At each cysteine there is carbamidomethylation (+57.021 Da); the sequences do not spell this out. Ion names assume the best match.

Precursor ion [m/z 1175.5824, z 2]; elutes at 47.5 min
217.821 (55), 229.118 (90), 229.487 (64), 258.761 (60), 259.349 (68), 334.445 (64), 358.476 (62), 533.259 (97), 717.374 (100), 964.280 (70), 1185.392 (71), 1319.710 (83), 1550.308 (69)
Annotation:
- b2, 229.118
- y5, 533.259
- y7, 717.374
Match: VELTEEEAMNFLNIALGEAEK
Confidence: 0.60

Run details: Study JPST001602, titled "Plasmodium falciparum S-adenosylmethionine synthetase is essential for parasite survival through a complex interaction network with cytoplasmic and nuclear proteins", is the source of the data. Protein cleavage by trypsin. The technique used to fragment the peptides was HCD.